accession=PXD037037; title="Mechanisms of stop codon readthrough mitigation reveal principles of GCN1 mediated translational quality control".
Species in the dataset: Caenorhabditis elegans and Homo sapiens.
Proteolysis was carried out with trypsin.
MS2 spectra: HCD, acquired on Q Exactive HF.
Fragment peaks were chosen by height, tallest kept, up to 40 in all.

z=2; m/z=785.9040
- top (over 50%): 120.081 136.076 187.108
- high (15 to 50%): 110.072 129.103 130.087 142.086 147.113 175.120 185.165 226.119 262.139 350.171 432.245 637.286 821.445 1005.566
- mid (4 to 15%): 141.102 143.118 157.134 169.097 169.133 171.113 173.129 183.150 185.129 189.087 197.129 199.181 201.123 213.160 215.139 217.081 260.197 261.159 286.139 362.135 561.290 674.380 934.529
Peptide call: DTYK(+58.01)AIFLEGLDK - fair
Precursor neutral mass: 1569.793 Da
Peak annotations: imm. F at 120.081 | y1-H2O at 129.103 | y1-NH3 at 130.087 | imm. Y at 136.076 | internal-GL-CO at 143.118 | y1 at 147.113 | internal-AI-CO at 157.134 | internal-GL at 171.113 | internal-AI at 185.129 | a2 at 189.087 | b2 at 217.081 | internal-IF at 261.159 | y2 at 262.139 | internal-GLD at 286.139 | internal-YK(+58.01) at 350.171 | b3-H2O at 362.135 | y4 at 432.245 | y5 at 561.290 | b5 at 637.286 | y6 at 674.380 | y7 at 821.445 | y8 at 934.529 | y9 at 1005.566